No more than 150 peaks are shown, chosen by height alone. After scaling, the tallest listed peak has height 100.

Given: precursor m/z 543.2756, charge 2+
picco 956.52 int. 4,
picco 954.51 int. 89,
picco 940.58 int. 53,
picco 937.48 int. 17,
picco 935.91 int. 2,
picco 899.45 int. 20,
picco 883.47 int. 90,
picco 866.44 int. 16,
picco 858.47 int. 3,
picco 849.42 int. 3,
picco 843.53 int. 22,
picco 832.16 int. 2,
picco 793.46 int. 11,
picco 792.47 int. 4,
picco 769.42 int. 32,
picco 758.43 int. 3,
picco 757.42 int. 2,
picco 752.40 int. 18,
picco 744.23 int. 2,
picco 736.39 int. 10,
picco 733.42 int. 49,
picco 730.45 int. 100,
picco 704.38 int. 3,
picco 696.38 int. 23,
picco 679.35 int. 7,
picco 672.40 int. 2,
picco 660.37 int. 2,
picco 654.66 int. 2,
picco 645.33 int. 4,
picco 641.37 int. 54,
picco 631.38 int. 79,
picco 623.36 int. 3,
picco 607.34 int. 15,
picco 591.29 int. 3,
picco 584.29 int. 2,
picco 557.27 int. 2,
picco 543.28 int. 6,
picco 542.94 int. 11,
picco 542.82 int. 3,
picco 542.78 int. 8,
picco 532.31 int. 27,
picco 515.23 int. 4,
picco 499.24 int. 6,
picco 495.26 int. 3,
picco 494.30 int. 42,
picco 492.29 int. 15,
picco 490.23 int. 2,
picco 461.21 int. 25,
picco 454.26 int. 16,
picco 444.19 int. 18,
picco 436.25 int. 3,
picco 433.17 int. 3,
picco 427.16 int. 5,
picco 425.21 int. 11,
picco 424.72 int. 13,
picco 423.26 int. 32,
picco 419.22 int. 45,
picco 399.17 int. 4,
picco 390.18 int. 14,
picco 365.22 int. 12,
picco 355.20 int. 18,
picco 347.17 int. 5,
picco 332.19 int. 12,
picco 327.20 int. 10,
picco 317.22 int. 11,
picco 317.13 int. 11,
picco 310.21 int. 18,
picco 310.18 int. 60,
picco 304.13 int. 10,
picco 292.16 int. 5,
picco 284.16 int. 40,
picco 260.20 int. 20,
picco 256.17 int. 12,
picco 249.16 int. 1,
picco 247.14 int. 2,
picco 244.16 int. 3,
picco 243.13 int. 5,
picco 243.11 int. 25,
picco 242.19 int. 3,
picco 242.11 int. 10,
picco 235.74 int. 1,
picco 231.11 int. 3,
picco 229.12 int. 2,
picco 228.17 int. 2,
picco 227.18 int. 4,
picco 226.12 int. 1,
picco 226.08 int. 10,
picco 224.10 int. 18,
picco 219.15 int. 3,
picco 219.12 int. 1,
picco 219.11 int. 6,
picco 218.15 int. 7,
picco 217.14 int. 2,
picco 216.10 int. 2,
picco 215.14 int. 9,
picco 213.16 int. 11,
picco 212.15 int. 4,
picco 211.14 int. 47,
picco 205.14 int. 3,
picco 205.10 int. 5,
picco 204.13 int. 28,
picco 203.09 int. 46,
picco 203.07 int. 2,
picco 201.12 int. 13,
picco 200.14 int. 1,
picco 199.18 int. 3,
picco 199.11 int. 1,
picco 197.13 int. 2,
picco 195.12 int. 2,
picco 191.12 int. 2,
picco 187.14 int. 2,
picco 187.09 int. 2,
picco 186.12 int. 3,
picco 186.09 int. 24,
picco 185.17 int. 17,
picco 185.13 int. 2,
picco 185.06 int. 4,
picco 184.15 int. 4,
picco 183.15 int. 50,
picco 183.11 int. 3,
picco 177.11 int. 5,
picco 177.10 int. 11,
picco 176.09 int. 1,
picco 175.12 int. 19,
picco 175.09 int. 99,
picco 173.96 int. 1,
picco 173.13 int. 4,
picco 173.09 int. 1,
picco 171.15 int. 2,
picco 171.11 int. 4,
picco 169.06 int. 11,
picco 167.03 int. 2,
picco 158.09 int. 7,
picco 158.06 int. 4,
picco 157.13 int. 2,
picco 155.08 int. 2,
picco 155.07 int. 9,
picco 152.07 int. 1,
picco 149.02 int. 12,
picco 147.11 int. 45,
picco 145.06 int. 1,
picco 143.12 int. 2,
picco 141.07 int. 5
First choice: MANQFALYK
Assignment confidence: confident
PTMs: none | Precursor error: -0.8 ppm | Matched intensity: 37% | Backbone bonds with an ion: 8 of 8 | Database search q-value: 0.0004 | Protein match: Leucine-rich PPR motif-containing protein, mitochondrial (Lrpprc, Q6PB66) | Residues whose order the peaks leave open: none
Assignments: 147.11 is y1, 175.09 is a2, 176.09 is a2 M+1, 203.09 is b2, 292.16 is y2-H2O, 310.18 is y2, 317.13 is b3, 332.19 is internal FAL, 347.17 is internal QFA, 390.18 is internal NQF, 423.26 is y3, 461.21 is internal ANQF, 494.30 is y4, 495.26 is internal FALY, 641.37 is y5, 752.40 is y6-NH3, 769.42 is y6, 866.44 is y7-NH3, 883.47 is y7, 937.48 is y8-NH3, 954.51 is y8

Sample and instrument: Species: Mus musculus. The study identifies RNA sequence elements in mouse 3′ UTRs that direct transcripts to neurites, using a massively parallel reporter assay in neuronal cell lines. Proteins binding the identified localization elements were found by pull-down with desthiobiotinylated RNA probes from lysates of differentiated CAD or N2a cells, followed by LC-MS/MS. Digestion: trypsin. Mass spectrometer: Q Exactive HF. Where isotope peaks gave a fragment's charge, it was converted to its singly charged m/z.